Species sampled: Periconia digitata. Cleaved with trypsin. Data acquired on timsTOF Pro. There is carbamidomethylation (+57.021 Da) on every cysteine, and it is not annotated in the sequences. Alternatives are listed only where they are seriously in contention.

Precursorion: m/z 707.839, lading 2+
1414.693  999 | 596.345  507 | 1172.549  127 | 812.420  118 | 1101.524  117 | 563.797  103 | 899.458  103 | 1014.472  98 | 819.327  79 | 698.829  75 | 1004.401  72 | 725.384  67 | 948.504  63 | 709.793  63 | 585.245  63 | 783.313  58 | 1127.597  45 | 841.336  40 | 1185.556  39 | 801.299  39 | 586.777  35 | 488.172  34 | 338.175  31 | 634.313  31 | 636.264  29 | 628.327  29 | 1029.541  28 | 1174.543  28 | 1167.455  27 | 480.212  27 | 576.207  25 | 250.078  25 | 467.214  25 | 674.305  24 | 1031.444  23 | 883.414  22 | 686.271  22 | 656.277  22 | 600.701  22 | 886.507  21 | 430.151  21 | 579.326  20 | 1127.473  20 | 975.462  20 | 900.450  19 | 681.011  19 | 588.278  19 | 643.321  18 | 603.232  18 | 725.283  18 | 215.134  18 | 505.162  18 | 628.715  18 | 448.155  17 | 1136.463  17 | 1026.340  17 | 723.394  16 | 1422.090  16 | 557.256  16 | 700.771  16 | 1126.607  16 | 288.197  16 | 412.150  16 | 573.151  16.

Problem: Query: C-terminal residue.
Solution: Residue: arginine (R).

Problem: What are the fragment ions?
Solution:
288.197 y2 +LR
596.345 y5 +PPN
725.384 y6 +E
812.420 y7 +S
899.458 y8 +S
1014.472 y9 +D
1101.524 y10 +S
1172.549 y11 +A
586.777 y11^2
643.321 y12^2 +I
819.327 b8
1127.473 b11 +PPN
579.326 y5-NH3
634.313 y12-H2O^2
585.245 b6-H2O
215.134 a2
698.829 parent-H2O^2

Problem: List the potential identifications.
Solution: EIASDSSEPPNLR, 99%

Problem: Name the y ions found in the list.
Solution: y2, y5, y6, y7, y8, y9, y10, y11 and y12.

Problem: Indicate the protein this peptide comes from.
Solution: NADH:ubiquinone oxidoreductase 30kDa subunit domain-containing protein (PDIGIT_LOCUS3406, A0A9W4XRR6), residues 37 to 49.

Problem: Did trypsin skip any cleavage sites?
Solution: There are none.